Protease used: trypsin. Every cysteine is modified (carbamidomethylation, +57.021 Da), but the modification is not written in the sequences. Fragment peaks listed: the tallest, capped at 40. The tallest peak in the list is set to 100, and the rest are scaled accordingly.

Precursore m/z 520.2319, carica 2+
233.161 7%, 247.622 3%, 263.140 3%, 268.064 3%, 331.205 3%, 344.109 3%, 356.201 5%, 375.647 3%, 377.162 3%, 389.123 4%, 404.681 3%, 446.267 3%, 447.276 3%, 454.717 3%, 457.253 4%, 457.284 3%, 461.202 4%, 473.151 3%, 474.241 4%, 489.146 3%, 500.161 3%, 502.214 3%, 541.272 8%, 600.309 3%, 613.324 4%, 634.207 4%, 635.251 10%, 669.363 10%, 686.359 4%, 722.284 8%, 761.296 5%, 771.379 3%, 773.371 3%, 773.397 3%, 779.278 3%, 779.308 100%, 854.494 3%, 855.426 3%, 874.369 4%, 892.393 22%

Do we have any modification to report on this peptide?
Nope.

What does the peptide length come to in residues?
Its length is 9 residues.

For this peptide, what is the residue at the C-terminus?
Lysine [K].

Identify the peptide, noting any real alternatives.
FLGSDEEDK
Conf.: 99%

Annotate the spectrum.
779.31 y_7 | 892.39 y_8 | 635.25 y_5 | 722.28 y_6 | 233.16 a_2 | 761.30 y_7-H2O | 874.37 y_8-H2O | 502.21 y_4-H2O | 489.15 internal-DEED